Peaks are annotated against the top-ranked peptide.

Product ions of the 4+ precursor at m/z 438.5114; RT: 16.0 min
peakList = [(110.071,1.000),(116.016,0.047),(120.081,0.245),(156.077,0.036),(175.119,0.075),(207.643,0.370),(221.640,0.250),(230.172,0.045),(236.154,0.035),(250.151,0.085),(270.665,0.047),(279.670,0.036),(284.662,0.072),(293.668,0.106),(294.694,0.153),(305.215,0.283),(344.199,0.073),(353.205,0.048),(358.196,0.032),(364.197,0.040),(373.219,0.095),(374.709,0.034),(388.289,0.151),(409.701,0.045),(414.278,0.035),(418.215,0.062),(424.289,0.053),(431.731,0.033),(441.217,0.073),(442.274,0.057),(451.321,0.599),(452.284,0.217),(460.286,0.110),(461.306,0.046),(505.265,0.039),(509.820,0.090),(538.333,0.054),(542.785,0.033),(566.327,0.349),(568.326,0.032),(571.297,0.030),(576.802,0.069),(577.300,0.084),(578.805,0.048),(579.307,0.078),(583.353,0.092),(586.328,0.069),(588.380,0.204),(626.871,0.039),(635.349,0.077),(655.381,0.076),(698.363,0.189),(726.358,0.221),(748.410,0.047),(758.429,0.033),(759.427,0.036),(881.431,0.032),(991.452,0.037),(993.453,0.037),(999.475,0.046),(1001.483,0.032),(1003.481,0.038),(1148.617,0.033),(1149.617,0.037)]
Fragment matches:
175.119 → y(1)
373.219 → y(3)
460.286 → y(5)++
509.820 → y(6)++
583.353 → y(7)++
626.871 → y(8)++
655.381 → y(9)++
442.274 → b(1)
221.640 → b(1)++
250.151 → b(2)++
586.328 → b(3)
293.668 → b(3)++
284.662 → b(3)-H2O++
358.196 → b(4)-H2O++
414.278 → a(1)
110.071 → Imm-H
120.081 → Imm-F
305.215 → intact tag
Best match: (tmtpro)-HGSFVNK(tmtpro)PTR (0.99)
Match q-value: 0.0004 | Protein: SHC-transforming protein 1 (SHC1, P29353) | Residues: 137-146

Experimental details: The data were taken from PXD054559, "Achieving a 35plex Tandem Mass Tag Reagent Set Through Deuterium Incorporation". Sample from Homo sapiens. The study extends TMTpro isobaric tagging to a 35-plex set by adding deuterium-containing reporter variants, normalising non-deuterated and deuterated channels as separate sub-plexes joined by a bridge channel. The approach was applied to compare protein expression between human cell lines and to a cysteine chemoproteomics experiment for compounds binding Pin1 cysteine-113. Experimental condition: material: cells. Enzyme: trypsin. For these spectra the fragmentation method was HCD.